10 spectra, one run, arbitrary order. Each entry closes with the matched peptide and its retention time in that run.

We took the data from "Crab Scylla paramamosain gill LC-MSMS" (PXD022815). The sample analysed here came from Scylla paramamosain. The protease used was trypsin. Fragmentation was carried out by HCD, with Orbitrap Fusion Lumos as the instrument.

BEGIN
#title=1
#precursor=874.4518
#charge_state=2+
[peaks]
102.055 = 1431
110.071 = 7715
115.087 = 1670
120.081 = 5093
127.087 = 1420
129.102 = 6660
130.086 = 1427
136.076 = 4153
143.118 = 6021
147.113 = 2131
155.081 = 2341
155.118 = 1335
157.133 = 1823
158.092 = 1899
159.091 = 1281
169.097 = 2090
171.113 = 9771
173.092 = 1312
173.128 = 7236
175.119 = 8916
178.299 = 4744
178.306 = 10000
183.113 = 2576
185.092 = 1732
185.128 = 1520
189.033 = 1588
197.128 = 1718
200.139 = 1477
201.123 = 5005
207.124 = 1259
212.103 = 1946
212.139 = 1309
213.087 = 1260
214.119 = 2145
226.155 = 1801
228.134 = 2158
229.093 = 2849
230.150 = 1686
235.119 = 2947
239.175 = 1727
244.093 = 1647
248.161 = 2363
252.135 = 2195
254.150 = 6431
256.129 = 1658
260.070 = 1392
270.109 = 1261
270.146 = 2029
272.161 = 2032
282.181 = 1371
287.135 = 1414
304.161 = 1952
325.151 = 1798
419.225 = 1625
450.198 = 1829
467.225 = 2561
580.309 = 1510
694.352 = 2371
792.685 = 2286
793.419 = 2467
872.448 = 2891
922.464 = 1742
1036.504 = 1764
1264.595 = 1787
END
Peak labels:
- 175.119: y1 +R
- 304.161: y2 +E
- 467.225: y3 +Y
- 580.309: y4 +I
- 694.352: y5 +N
- 793.419: y6 +V
- 922.464: y7 +E
- 1036.504: y8 +N
- 1264.595: y10 +NN
- 171.113: b2 +VA
- 158.092: y1-17
- 287.135: y2-17
- 450.198: y3-17
- 143.118: a2
- 254.150: internal ALS-18
- 272.161: internal ALS
- 102.055: imm E
- 136.076: imm Y
Peptide call: VALSLNNNEVNIYER 99%
RT: 46.7 min

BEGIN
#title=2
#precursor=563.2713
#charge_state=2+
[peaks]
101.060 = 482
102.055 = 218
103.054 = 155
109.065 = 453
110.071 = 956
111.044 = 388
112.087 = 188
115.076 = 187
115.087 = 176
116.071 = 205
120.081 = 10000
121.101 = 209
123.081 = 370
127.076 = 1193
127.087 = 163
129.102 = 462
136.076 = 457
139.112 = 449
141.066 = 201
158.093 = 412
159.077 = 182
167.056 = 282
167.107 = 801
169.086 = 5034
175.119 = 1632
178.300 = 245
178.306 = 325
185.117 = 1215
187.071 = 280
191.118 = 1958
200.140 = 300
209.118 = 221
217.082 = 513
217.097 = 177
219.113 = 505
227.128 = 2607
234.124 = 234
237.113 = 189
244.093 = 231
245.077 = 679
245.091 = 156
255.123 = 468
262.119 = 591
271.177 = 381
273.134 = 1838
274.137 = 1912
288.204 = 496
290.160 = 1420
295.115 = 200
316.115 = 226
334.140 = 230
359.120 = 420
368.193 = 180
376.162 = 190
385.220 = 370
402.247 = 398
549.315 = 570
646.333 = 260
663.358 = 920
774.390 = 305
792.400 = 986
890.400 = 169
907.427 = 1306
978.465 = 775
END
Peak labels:
- 175.119: y1 +R
- 288.204: y2 +L
- 402.247: y3 +N
- 549.315: y4 +F
- 663.358: y5 +N
- 792.400: y6 +E
- 907.427: y7 +D
- 978.465: y8 +A
- 219.113: b2 +FA
- 334.140: b3 +D
- 158.093: y1-17
- 271.177: y2-17
- 385.220: y3-17
- 646.333: y5-17
- 774.390: y6-18
- 890.400: y7-17
- 191.118: a2
- 159.077: internal AD-28
- 187.071: internal AD
- 217.082: internal DE-28
- 234.124: internal NF-28
- 244.093: internal EN
- 245.077: internal DE
- 262.119: internal NF
- 316.115: internal ADE
- 359.120: internal DEN
- 376.162: internal NFN
- 102.055: imm E
- 112.087: imm R-17
- 120.081: imm F
Peptide call: FADENFNLR 99%
RT: 35.0 min

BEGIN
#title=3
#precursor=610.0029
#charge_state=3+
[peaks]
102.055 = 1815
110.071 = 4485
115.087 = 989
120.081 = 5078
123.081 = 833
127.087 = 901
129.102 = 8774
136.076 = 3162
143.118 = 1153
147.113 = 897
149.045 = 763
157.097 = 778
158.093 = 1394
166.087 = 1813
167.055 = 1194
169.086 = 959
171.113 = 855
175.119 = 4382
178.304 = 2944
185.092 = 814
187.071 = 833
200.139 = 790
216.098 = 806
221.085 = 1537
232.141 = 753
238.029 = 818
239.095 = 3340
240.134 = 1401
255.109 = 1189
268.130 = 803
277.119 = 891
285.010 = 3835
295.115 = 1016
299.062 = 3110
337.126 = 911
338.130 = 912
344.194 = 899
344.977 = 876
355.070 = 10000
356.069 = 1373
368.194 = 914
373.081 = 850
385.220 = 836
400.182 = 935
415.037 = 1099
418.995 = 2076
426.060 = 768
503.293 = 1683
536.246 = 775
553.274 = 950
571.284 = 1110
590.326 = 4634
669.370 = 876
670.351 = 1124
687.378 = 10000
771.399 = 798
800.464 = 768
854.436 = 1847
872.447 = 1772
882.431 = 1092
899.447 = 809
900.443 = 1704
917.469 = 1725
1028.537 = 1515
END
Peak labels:
- 175.119: y1 +R
- 503.293: y4 +TNL
- 590.326: y5 +S
- 687.378: y6 +P
- 344.194: y6^2+
- 800.464: y7 +L
- 187.071: b2 +EG
- 571.284: b5 +LDR
- 771.399: b7 +LS
- 900.443: b8 +E
- 1028.537: b9 +K
- 158.093: y1-17
- 385.220: y3-17
- 669.370: y6-18
- 670.351: y6-17
- 553.274: b5-18
- 882.431: b8-18
- 102.055: a1
- 872.447: a8
- 400.182: internal PSTN
Peptide call: EGLDRLSEKLPSTNLR 99%
RT: 35.0 min

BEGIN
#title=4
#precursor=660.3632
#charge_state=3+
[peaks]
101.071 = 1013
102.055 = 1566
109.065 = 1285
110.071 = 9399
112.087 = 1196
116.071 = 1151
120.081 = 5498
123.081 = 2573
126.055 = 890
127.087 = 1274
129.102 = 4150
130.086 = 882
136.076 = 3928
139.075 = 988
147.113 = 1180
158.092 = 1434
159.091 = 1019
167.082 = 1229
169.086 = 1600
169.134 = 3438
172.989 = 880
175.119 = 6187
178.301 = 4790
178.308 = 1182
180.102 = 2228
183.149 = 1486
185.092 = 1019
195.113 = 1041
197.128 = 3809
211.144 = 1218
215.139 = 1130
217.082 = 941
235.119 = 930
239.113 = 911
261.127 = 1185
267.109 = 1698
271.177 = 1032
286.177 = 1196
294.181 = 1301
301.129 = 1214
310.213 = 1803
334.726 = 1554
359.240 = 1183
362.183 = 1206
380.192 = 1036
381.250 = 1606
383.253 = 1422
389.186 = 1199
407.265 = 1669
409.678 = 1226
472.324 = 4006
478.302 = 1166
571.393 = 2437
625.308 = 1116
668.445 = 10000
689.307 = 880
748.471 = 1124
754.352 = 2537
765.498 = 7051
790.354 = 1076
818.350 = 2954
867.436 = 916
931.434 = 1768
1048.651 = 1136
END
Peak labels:
- 175.119: y1 +R
- 359.240: y3 +AL
- 472.324: y4 +L
- 571.393: y5 +V
- 668.445: y6 +P
- 334.726: y6^2+
- 765.498: y7 +P
- 383.253: y7^2+
- 1048.651: y10 +PSV
- 261.127: b2 +IM[+15.9949]
- 389.186: b3 +Q
- 689.307: b5 +YH
- 818.350: b6 +E
- 409.678: b6^2+
- 931.434: b7 +L
- 158.092: y1-17
- 271.177: y2-17
- 748.471: y7-17
- 197.128: b2-64
- 625.308: b5-64
- 754.352: b6-64
- 867.436: b7-64
- 790.354: a6
- 167.082: internal PS-18
- 183.149: internal LP-28
- 185.092: internal PS
- 195.113: internal PP
- 211.144: internal LP
- 239.113: internal HE-28
- 267.109: internal HE
- 294.181: internal VPP
- 301.129: internal YH
- 310.213: internal PVL
- 362.183: internal HEL-18
- 380.192: internal HEL
- 381.250: internal PVLA
- 407.265: internal PPVL
- 478.302: internal PPVLA
- 101.071: imm Q
- 102.055: imm E
- 110.071: imm H
- 112.087: imm R-17
- 136.076: imm Y
Peptide call: IM[+15.9949]QYHELPSVPPVLALR 99%
RT: 54.7 min

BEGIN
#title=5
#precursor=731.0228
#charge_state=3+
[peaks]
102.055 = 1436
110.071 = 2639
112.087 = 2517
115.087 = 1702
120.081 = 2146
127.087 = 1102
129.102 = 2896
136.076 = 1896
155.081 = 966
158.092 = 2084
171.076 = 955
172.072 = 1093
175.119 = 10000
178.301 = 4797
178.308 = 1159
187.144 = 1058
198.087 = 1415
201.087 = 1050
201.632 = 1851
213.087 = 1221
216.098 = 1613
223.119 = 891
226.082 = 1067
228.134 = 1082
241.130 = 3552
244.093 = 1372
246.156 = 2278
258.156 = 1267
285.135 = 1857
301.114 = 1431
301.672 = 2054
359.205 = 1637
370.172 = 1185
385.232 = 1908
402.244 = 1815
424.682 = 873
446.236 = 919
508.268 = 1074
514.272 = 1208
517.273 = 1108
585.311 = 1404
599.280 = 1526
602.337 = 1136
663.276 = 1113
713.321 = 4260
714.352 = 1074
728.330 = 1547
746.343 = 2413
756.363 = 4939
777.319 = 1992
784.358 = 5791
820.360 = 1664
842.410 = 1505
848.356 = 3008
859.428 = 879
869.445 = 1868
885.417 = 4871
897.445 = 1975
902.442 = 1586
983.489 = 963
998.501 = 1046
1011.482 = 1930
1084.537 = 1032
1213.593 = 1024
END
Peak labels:
- 175.119: y1 +R
- 201.632: y3^2+ +AR
- 602.337: y5 +AE
- 301.672: y5^2+
- 902.442: y8 +GNE
- 508.268: y9^2+ +L
- 258.156: b2 +TR
- 663.276: b5 +EM[+15.9949]E
- 777.319: b6 +N
- 848.356: b7 +A
- 424.682: b7^2+
- 158.092: y1-17
- 385.232: y3-17
- 514.272: y4-17
- 585.311: y5-17
- 714.352: y6-17
- 885.417: y8-17
- 998.501: y9-17
- 1213.593: y11-17
- 241.130: b2-17
- 370.172: b3-17
- 599.280: b5-64
- 713.321: b6-64
- 784.358: b7-64
- 897.445: b8-64
- 1011.482: b9-64
- 359.205: a3
- 820.360: a7
- 301.114: internal GNE
- 102.055: imm E
- 112.087: imm R-17
Peptide call: TREM[+15.9949]ENALNTLGNEAEARR 99%
RT: 24.0 min

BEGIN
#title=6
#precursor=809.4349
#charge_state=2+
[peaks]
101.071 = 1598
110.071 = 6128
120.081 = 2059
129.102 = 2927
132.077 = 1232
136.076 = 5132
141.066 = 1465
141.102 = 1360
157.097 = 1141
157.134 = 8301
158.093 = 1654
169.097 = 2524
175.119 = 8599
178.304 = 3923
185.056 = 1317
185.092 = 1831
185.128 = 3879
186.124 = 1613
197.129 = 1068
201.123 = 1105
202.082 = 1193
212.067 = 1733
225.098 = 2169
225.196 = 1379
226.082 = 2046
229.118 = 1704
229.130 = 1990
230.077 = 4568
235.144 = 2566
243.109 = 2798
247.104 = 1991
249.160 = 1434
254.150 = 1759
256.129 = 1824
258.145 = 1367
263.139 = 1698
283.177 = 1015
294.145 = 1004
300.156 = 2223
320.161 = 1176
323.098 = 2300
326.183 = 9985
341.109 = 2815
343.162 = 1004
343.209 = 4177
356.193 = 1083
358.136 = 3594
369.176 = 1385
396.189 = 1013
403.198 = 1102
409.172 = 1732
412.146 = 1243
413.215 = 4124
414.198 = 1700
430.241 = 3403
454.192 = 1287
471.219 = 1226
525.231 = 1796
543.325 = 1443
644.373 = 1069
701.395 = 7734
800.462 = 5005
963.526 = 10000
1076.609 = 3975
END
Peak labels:
- 175.119: y1 +R
- 343.209: y3 +PA
- 430.241: y4 +S
- 543.325: y5 +I
- 644.373: y6 +T
- 701.395: y7 +G
- 800.462: y8 +V
- 963.526: y9 +Y
- 1076.609: y10 +I
- 185.128: b2 +AL
- 300.156: b3 +D
- 414.198: b4 +N
- 158.093: y1-17
- 229.130: y2-17
- 326.183: y3-17
- 413.215: y4-17
- 396.189: b4-18
- 525.231: b5-17
- 157.134: a2
- 129.102: internal VG-28
- 141.102: internal PA-28
- 157.097: internal VG
- 169.097: internal PA
- 185.092: internal SP
- 201.123: internal IS
- 202.082: internal DN-28
- 229.118: internal LD
- 230.077: internal DN
- 235.144: internal YV-28
- 243.109: internal NQ
- 256.129: internal SPA
- 258.145: internal VGT
- 263.139: internal YV
- 320.161: internal YVG
- 343.162: internal LDN
- 356.193: internal NQI
- 358.136: internal DNQ
- 471.219: internal LDNQ
- 101.071: imm Q
- 136.076: imm Y
Peptide call: ALDNQIYVGTISPAR 99%
RT: 43.9 min

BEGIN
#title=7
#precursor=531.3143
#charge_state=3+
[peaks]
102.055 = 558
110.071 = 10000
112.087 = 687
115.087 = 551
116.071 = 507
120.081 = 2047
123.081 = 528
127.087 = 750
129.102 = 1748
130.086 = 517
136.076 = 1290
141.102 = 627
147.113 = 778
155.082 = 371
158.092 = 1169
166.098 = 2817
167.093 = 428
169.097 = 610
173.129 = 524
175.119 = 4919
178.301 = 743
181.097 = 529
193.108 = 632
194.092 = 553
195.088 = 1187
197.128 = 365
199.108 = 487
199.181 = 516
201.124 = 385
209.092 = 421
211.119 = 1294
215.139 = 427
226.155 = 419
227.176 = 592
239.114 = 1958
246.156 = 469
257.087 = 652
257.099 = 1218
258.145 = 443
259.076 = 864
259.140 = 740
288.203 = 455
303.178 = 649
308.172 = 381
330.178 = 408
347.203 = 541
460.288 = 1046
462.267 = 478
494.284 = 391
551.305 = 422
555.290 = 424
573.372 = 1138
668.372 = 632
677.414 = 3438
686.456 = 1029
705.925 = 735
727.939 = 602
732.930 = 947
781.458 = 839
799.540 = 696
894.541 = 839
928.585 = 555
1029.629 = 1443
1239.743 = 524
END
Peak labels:
- 175.119: y1 +R
- 347.203: y3 +AT
- 460.288: y4 +L
- 573.372: y5 +I
- 686.456: y6 +I
- 799.540: y7 +I
- 928.585: y8 +E
- 1029.629: y9 +T
- 677.414: y12^2+ +PAR
- 727.939: y13^2+ +T
- 239.114: b2 +HT
- 158.092: y1-17
- 259.140: y2-17
- 330.178: y3-17
- 1239.743: y11-17
- 211.119: a2
- 308.172: a3
- 141.102: internal PA-28
- 169.097: internal PA
- 181.097: internal TP-18
- 199.108: internal TP
- 199.181: internal II-28
- 227.176: internal II
- 555.290: internal PARTE
- 668.372: internal PARTEI
- 102.055: imm E
- 110.071: imm H
- 112.087: imm R-17
Peptide call: HTPARTEIIILATR 99%
RT: 30.3 min

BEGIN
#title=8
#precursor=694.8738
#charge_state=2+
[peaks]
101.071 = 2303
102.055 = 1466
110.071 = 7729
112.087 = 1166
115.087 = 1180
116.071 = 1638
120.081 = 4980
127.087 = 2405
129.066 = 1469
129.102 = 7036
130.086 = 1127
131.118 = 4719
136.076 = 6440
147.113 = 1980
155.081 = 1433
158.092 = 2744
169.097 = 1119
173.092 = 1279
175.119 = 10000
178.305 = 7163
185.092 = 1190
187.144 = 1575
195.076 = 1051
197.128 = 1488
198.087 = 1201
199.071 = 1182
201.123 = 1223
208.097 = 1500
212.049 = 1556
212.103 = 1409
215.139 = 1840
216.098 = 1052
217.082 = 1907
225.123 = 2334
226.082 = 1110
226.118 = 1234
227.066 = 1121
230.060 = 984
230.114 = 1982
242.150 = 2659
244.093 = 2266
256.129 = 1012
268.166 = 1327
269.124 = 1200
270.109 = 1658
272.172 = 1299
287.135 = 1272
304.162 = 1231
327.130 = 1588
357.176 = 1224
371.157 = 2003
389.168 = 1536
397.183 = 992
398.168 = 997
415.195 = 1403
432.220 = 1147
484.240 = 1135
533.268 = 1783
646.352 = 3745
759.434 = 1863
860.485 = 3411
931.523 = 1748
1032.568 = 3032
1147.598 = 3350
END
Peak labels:
- 175.119: y1 +R
- 304.162: y2 +E
- 432.220: y3 +Q
- 533.268: y4 +T
- 646.352: y5 +L
- 759.434: y6 +I
- 860.485: y7 +T
- 931.523: y8 +A
- 1032.568: y9 +T
- 1147.598: y10 +D
- 242.150: b2 +LQ
- 357.176: b3 +D
- 158.092: y1-17
- 287.135: y2-17
- 415.195: y3-17
- 225.123: b2-17
- 389.168: internal DTAT
- 101.071: imm Q
- 102.055: imm E
- 112.087: imm R-17
Peptide call: LQDTATILTQER 99%
RT: 33.2 min

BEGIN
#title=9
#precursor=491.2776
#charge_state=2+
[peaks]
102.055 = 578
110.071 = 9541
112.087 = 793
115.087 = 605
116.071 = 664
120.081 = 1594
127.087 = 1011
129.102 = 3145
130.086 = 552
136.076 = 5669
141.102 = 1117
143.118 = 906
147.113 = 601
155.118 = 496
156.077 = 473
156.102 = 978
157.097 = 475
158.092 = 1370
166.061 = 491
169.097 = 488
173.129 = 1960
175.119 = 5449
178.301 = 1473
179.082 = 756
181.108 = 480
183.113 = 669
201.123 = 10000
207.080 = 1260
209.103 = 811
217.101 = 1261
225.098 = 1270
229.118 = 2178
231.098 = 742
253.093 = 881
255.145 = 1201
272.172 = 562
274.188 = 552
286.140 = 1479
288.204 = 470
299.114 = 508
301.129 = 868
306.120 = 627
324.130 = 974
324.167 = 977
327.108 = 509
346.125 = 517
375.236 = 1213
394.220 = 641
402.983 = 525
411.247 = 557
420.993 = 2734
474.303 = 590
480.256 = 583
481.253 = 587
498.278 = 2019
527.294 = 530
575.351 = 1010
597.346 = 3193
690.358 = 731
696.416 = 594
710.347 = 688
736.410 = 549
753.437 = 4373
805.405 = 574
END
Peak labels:
- 175.119: y1 +R
- 274.188: y2 +V
- 411.247: y3 +H
- 498.278: y4 +S
- 597.346: y5 +V
- 696.416: y6 +V
- 753.437: y7 +G
- 229.118: b2 +DI
- 286.140: b3 +G
- 158.092: y1-17
- 394.220: y3-17
- 481.253: y4-17
- 736.410: y7-17
- 690.358: b7-18
- 201.123: a2
- 129.102: internal GV-28
- 157.097: internal GV
- 225.098: internal SH
- 324.167: internal VSH
- 110.071: imm H
- 112.087: imm R-17
Peptide call: DIGVVSHVR 99%
RT: 20.6 min

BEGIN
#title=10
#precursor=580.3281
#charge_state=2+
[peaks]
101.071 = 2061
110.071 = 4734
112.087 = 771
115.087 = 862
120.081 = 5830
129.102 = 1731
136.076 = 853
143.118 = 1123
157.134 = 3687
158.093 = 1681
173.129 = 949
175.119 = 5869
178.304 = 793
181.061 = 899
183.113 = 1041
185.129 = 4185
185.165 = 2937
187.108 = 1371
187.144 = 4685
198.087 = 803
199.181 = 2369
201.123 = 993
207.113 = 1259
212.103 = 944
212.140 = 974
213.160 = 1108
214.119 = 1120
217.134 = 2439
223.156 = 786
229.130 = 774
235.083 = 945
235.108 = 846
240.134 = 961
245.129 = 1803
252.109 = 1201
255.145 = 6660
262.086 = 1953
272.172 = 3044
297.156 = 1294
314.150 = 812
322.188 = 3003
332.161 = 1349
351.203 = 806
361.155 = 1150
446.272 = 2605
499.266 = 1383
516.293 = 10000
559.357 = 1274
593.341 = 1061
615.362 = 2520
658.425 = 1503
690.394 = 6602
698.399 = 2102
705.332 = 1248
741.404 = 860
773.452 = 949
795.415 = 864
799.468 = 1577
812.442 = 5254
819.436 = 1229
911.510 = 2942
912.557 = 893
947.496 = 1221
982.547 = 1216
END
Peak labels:
- 175.119: y1 +R
- 446.272: y4 +SLA
- 593.341: y5 +F
- 690.394: y6 +P
- 819.436: y7 +E
- 947.496: y8 +Q
- 213.160: b2 +VL
- 158.093: y1-17
- 229.130: y2-17
- 185.165: a2
- 314.150: internal PFS-18
- 332.161: internal PFS
- 101.071: imm Q
- 112.087: imm R-17
- 120.081: imm F
Peptide call: VLQEPFSLAR 99%
RT: 43.3 min